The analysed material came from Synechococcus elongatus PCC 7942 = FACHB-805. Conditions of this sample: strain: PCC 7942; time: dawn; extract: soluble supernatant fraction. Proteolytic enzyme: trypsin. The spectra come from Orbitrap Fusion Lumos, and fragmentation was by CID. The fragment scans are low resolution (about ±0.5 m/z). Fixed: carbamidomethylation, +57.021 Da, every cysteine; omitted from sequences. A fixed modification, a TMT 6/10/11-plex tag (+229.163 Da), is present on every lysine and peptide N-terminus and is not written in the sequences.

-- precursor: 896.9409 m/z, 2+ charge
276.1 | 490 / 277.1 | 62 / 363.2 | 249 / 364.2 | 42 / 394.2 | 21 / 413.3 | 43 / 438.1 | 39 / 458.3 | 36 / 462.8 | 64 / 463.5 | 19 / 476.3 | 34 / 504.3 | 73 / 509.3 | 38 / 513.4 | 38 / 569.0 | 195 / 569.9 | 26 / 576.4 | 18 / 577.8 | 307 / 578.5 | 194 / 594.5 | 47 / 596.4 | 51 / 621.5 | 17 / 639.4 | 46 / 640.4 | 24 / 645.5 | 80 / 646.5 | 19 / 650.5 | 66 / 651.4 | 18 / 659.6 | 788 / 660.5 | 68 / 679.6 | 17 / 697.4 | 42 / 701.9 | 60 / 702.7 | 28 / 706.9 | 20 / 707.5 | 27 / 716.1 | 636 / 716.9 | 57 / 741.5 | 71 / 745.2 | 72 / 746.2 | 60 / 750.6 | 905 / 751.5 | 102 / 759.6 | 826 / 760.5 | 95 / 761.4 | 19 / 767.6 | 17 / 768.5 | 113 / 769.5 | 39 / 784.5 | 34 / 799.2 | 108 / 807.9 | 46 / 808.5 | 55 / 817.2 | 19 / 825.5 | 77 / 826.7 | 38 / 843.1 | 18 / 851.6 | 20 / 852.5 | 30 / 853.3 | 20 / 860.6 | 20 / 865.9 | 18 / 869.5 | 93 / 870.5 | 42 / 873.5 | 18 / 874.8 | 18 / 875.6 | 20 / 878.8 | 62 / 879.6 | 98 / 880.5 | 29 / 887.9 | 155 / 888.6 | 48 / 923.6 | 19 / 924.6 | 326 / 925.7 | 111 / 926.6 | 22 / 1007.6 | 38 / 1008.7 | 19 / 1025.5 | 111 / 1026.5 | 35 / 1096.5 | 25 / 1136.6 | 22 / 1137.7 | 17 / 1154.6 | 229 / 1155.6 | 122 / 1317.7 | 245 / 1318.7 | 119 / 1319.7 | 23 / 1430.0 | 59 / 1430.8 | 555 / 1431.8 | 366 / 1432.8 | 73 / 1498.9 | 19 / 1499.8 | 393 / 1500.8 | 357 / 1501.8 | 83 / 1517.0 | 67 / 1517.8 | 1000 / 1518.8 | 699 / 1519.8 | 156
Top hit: AHASTAGVTEYLSPC
Certainty: near certain, 99%
Modifications: only the fixed ones | Chemical formula: C74[13C]4H122N19[15N]O26S | Mass error: +0.5 ppm | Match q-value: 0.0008 | Species: Synechococcus elongatus | Observed mass: 1791.867 Da | Specificity: one end was not made by the enzyme
Annotated peaks:
276.1 → y2
363.2 → y3
364.2 → y3 iso1
458.3 → y4-18
476.3 → y4
509.3 → b3
569.0 → b10-18^2+
577.8 → b10^2+
578.5 → b4-18
596.4 → b4
639.4 → y5
640.4 → y5 iso1
659.6 → b11^2+
697.4 → b5
716.1 → b12^2+
750.6 → b6-18 or b13-18^2+
759.6 → b13^2+
768.5 → b6
769.5 → b6 iso1
799.2 → b14-18^2+
825.5 → b7
826.7 → b7 iso1
869.5 → y7
870.5 → y7 iso1
887.9 → p-18^2+
924.6 → b8
925.7 → b8 iso1
1007.6 → b9-18
1008.7 → b9-18 iso1
1025.5 → y9
1026.5 → y9 iso1
1096.5 → y10
1136.6 → b10-18
1137.7 → b10-18 iso1
1154.6 → b10
1155.6 → b10 iso1
1317.7 → b11
1318.7 → b11 iso1
1430.8 → b12
1431.8 → b12 iso1
1499.8 → b13-18
1500.8 → b13-18 iso1
1517.8 → b13
1518.8 → b13 iso1